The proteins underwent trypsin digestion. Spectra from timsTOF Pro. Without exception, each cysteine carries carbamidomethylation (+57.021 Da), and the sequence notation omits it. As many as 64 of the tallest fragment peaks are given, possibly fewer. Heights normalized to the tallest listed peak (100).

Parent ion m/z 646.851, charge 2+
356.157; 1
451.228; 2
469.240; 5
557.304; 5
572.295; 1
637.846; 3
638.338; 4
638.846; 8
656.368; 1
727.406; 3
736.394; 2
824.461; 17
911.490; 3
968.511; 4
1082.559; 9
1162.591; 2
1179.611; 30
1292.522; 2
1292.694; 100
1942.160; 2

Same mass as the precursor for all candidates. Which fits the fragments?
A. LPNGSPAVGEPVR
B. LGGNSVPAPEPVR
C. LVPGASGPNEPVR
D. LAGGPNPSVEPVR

A, peptide LPNGSPAVGEPVR. The counts of b and y ions that match are 10 for A, 1 for B, 1 for C and 1 for D.

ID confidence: firm, 99%
Annotated peaks: 356.157 -> PNGS internal, 451.228 -> b5-H2O, 469.240 -> b5, 557.304 -> y5, 637.846 -> parent-H2O++, 638.338 -> parent-NH3++, 656.368 -> y6, 727.406 -> y7, 736.394 -> b8, 824.461 -> y8, 911.490 -> y9, 968.511 -> y10, 1082.559 -> y11, 1162.591 -> y12-NH3, 1179.611 -> y12, 1292.694 -> parent